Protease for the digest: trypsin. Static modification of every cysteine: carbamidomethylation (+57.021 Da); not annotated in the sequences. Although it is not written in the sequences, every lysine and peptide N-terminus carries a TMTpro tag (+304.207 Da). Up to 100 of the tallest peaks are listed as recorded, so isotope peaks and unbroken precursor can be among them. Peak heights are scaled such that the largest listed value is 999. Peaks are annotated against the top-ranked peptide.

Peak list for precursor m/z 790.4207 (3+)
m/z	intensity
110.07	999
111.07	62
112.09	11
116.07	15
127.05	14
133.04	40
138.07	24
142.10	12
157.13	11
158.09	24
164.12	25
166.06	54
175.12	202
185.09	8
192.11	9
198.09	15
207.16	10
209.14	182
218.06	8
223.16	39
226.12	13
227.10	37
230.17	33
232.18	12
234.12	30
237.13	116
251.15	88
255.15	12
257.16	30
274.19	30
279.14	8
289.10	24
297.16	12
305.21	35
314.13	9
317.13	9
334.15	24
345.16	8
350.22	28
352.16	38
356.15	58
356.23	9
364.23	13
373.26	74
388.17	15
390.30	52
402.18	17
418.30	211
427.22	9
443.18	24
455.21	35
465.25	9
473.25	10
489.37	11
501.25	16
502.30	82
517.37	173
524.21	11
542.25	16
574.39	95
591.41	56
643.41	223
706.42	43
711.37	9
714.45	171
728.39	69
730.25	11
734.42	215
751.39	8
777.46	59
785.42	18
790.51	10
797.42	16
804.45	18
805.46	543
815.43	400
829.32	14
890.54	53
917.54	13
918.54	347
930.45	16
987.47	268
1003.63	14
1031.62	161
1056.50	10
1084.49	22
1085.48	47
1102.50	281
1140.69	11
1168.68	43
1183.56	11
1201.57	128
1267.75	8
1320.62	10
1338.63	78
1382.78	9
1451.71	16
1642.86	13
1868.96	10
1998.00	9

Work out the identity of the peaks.
175.12 y1+ +R, 274.19 y2+ +V, 373.26 y3+ +V, 502.30 y4+ +E, 728.39 y6+ +PE, 815.43 y7+ +S, 930.45 y8+ +D, 987.47 y9+ +G, 1102.50 y10+ +N(deam), 1201.57 y11+ +V, 1338.63 y12+ +H, 1451.71 y13+ +I, 418.30 b1+ +L, 517.37 b2+ +V, 574.39 b3+ +G, 734.42 b4+ +C, 805.46 b5+ +A, 918.54 b6+ +I, 1031.62 b7+ +I, 1168.68 b8+ +H, 1267.75 b9+ +V, 1382.78 b10+ +N(deam), 158.09 y1-NH3+, 257.16 y2-NH3+, 356.23 y3-NH3+, 711.37 y6-NH3+, 797.42 y7-H2O+, 1084.49 y10-H2O+, 1085.48 y10-NH3+, 1183.56 y11-H2O+, 1320.62 y12-H2O+, 390.30 a1+, 489.37 a2+, 706.42 a4+, 777.46 a5+, 890.54 a6+, 1003.63 a7+, 1140.69 a8+, 185.09 internal-SP, 209.14 internal-HV-CO, 218.06 internal-GC, 223.16 internal-IH-CO, 227.10 internal-PE, 237.13 internal-HV, 251.15 internal-IH, 289.10 internal-GCA, 314.13 internal-SPE, 317.13 internal-VGC, 345.16 internal-CAI, 350.22 internal-IHV, 352.16 internal-HVN(deam), 356.15 internal-PEE, 364.23 internal-IIH, 388.17 internal-VGCA, 402.18 internal-GCAI, 443.18 internal-SPEE, 455.21 internal-PEEV, 465.25 internal-IHVN(deam), 110.07 Imm-H, 112.09 Imm-R-NH3, 133.04 Imm-C(cam), 305.21 cleaved tag, 111.07 Imm-H iso1

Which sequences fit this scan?
LVGCAIIHVN(deam)GDSPEEVVR - very high, 99%